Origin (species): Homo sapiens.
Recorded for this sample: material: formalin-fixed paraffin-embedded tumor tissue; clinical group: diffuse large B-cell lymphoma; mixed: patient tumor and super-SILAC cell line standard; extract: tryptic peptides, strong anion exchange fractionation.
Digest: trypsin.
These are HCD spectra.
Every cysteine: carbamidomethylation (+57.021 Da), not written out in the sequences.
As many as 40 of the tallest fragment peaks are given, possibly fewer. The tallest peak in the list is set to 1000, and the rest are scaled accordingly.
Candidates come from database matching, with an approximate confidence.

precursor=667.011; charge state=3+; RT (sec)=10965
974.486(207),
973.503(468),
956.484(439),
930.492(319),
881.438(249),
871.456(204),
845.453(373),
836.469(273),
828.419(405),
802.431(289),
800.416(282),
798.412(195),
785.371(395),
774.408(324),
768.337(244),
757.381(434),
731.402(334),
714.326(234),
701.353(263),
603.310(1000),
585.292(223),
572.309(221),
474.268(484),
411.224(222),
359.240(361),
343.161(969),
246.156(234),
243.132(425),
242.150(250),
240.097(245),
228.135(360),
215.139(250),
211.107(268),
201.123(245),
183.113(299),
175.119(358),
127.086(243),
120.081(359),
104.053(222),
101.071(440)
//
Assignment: LNDLEEALQQAK(+43.01)EDLAR (prob. 99%)
Explained intensity: 68%; Cleavages seen: 13 of 16; Observed mass: 1998.011 Da; Order not fixed by the main ion series: L1-N2, L4-E5, L8-Q9
Matched peaks:
603.31: y5
343.16: b3
474.27: y4
973.50: y8
101.07: Q immonium
956.48: y8-NH3
757.38: y6-NH3
243.13: int LE
828.42: y7-NH3
785.37: b7
845.45: y7
359.24: y3
228.14: b2
175.12: y1
774.41: y6
211.11: b2-NH3
215.14: int LE-CO
242.15: int LQ
881.44: b8-NH3
768.34: b7-NH3
246.16: y2
714.33: b6
585.29: b5